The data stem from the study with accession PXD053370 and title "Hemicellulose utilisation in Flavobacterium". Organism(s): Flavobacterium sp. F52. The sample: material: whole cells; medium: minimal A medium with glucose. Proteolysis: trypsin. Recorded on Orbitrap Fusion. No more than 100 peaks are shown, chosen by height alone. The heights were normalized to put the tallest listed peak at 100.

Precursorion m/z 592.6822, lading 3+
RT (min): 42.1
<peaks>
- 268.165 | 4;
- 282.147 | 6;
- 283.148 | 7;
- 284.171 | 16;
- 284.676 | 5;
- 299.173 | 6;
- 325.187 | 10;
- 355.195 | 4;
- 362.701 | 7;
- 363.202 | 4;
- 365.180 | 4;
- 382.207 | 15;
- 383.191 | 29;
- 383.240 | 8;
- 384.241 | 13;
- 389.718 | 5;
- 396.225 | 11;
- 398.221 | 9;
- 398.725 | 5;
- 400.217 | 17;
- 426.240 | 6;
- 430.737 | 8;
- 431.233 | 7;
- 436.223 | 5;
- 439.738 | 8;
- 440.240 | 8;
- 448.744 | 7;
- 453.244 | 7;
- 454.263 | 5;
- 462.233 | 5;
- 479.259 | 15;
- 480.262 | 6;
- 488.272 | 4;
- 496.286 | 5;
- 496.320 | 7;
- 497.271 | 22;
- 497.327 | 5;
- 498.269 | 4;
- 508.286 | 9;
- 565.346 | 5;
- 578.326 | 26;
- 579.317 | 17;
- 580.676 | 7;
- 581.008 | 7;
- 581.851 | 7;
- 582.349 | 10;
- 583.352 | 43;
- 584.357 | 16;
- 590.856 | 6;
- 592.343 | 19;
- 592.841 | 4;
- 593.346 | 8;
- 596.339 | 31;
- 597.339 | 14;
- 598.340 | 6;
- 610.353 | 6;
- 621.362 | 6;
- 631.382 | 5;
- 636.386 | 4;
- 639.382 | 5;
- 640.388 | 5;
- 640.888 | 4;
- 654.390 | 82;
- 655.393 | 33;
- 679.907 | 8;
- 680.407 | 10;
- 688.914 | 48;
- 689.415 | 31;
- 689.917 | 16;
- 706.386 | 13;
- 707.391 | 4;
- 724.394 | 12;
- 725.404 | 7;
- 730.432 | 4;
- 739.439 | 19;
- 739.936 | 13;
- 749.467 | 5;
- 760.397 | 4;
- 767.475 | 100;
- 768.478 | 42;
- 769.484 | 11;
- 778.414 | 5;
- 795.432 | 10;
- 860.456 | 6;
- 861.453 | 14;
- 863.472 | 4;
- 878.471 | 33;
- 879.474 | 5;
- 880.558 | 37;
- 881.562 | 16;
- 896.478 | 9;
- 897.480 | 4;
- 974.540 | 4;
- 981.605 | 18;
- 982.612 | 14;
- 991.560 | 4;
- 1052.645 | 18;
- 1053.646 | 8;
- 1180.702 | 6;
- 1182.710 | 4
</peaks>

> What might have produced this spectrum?
QGLTPVQATILASIVHK (confidence 99%)

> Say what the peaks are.
b3-NH3+ (282.147), y2+ (284.171), b3+ (299.173), int PVQ (325.187), b4-H2O+ (382.207), b4-NH3+ (383.191), y3+ (383.240), y7++ (384.241), int PVQA (396.225), b4+ (400.217), b5-H2O+ (479.259), b5-H2O+ M+1 (480.262), y4+ (496.320), b5+ (497.271), y5-H2O+ (565.346), b6-H2O+ (578.326), b6-NH3+ (579.317), y11-H2O++ (581.851), y11-NH3++ (582.349), y5+ (583.352), y5+ M+1 (584.357), y11++ (590.856), b6+ (596.339), b6+ M+1 (597.339), b6+ M+2 (598.340), int PVQATI (610.353), y12-H2O++ (631.382), y6-H2O+ (636.386), y12++ (640.388), y12++ M+1 (640.888), y6+ (654.390), y6+ M+1 (655.393), y13-H2O++ (679.907), y13-NH3++ (680.407), y13++ (688.914), y13++ M+1 (689.415), y13++ M+2 (689.917), b7-H2O+ (706.386), b7-H2O+ M+1 (707.391), b7+ (724.394), y14-H2O++ (730.432), y14++ (739.439), y14++ M+1 (739.936), y7-H2O+ (749.467), y7+ (767.475), y7+ M+1 (768.478), y7+ M+2 (769.484), b8-NH3+ (778.414), b8+ (795.432), b9-H2O+ (878.471), b9-H2O+ M+1 (879.474), y8+ (880.558), y8+ M+1 (881.562), b9+ (896.478), b9+ M+1 (897.480), y9+ (981.605), y9+ M+1 (982.612), b10-H2O+ (991.560), y10+ (1052.645), y10+ M+1 (1053.646), y11+ (1180.702)

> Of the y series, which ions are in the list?
y2, y3, y4, y5, y6, y7, y8, y9, y10, y11, y12, y13 and y14.

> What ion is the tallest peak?
You are looking at y7+ at m/z 767.475, which corresponds to the last 7 residues (LASIVHK), charge 1+.